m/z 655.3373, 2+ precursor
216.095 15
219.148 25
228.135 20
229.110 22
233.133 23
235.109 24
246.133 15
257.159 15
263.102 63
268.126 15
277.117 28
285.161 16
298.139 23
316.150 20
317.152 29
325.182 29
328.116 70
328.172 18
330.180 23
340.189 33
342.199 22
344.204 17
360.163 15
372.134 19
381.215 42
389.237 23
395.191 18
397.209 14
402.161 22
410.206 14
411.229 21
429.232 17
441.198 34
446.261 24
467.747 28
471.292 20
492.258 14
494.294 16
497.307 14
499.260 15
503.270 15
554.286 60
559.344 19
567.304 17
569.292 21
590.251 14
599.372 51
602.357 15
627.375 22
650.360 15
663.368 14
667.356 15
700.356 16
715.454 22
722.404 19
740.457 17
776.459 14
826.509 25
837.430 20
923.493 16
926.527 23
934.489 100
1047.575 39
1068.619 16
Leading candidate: FDLPDDLIFSK [confident]
Chemical formula: C62H92N12O19
Error: -0.1 ppm
Matched intensity: 35%
Bonds covered: 6 of 10
Residues whose order the peaks leave open: F1-D2, D6-L7, F9-K11
Peak annotations:
216.095 15 ?
219.148 25 ?
228.135 20 ?
229.110 22 ?
233.133 23 ?
235.109 24 a2
246.133 15 ?
257.159 15 ?
263.102 63 b2
268.126 15 ?
277.117 28 ?
285.161 16 ?
298.139 23 ?
316.150 20 ?
317.152 29 ?
325.182 29 ?
328.116 70 internal PDD
328.172 18 ?
330.180 23 ?
340.189 33 ?
342.199 22 internal DLI
344.204 17 ?
360.163 15 ?
372.134 19 ?
381.215 42 y3
389.237 23 ?
395.191 18 ?
397.209 14 ?
402.161 22 ?
410.206 14 ?
411.229 21 ?
429.232 17 ?
441.198 34 internal DLPD
446.261 24 ?
467.747 28 y8++
471.292 20 ?
492.258 14 ?
494.294 16 y4
497.307 14 ?
499.260 15 ?
503.270 15 ?
554.286 60 internal PDDLI
559.344 19 ?
567.304 17 ?
569.292 21 ?
590.251 14 ?
599.372 51 ?
602.357 15 ?
627.375 22 ?
650.360 15 ?
663.368 14 ?
667.356 15 ?
700.356 16 ?
715.454 22 ?
722.404 19 y6
740.457 17 ?
776.459 14 ?
826.509 25 ?
837.430 20 y7
923.493 16 ?
926.527 23 ?
934.489 100 y8
1047.575 39 y9
1068.619 16 ?

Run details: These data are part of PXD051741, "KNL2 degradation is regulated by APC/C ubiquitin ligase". Species: Arabidopsis thaliana. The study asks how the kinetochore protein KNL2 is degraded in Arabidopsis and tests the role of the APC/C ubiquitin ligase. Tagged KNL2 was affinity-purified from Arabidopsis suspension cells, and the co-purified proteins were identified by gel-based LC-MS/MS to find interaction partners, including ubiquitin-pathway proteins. Sample details: extract: IgG bead affinity purification, in-gel tryptic digest. The protein sample was treated with trypsin for digestion. Run on maXis.